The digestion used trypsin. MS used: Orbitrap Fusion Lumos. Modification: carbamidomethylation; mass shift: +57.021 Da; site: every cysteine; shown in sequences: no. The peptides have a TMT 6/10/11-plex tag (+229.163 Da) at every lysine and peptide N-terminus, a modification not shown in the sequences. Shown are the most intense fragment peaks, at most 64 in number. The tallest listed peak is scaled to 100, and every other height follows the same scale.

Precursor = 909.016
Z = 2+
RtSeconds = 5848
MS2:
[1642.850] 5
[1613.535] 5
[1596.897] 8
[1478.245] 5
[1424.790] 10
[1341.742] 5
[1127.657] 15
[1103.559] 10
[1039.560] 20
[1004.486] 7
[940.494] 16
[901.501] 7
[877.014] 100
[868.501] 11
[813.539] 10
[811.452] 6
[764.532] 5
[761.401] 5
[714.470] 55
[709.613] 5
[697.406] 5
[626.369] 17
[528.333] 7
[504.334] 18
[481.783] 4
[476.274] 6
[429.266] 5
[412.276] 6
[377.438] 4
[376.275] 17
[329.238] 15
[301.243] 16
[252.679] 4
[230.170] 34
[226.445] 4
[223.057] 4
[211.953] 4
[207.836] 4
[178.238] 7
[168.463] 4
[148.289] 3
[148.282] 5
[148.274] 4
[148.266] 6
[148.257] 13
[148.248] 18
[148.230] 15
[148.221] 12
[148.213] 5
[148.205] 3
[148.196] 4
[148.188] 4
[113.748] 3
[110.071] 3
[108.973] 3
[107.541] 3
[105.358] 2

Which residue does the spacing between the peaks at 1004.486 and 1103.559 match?
Peak-to-peak difference 99.073; matches valine (V), residue mass 99.068.

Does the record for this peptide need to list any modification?
Yes, modified as follows: oxidation on M2.

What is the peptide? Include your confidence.
VM(+15.99)VDANEVPIQK
Estimated probability: 0.99

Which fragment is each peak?
230.170 intact tag | 301.243 a1 | 329.238 b1 | 376.275 y1 | 412.276 b2-CH4SO | 476.274 b2 | 504.334 y2 | 626.369 b4-CH4SO | 697.406 b5-CH4SO | 714.470 y4 | 761.401 b5 | 811.452 b6-CH4SO | 813.539 y5 | 877.014 p-CH4SO^2 | 940.494 b7-CH4SO | 1004.486 b7 | 1039.560 b8-CH4SO | 1103.559 b8 | 1127.657 y8 | 1341.742 y10 | 1424.790 y11-CH4SO